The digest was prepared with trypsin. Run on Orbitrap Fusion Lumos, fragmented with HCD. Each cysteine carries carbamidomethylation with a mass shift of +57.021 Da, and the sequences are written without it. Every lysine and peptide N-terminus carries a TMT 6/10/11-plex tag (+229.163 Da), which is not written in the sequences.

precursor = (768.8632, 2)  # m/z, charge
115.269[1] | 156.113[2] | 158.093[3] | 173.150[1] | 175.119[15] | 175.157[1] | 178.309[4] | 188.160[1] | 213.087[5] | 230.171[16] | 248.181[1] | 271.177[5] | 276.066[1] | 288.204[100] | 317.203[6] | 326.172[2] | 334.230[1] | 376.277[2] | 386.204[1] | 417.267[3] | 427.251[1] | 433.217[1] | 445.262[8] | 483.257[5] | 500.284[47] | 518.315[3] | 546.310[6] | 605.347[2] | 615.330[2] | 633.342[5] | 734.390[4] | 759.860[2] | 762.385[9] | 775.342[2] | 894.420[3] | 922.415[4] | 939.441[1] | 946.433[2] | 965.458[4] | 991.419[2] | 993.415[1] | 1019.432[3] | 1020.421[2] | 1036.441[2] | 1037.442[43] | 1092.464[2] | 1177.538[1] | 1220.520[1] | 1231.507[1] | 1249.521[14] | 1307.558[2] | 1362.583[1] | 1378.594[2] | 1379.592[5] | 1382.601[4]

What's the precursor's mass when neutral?
First m/z − 1.00728, then × 2: 1535.712 Da.

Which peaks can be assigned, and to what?
175.119 [y1] | 288.204 [y2] | 500.284 [y4] | 775.342 [y6] | 991.419 [y8] | 1092.464 [y9] | 1220.520 [y10] | 317.203 [b1] | 445.262 [b2] | 546.310 [b3] | 633.342 [b4] | 762.385 [b5] | 922.415 [b6] | 1037.442 [b7] | 1249.521 [b9] | 158.093 [y1-NH3] | 271.177 [y2-NH3] | 386.204 [y3-NH3] | 483.257 [y4-NH3] | 427.251 [b2-H2O] | 615.330 [b4-H2O] | 1019.432 [b7-H2O] | 1020.421 [b7-NH3] | 1231.507 [b9-H2O] | 417.267 [a2] | 518.315 [a3] | 605.347 [a4] | 734.390 [a5] | 894.420 [a6] | 759.860 [prec-H2O^2] | 213.087 [int DP] | 276.066 [int CD] | 326.172 [int PDL] | 230.171 [tag ion]

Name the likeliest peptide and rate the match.
SQTSECDPDLR
Confidence in the match: confident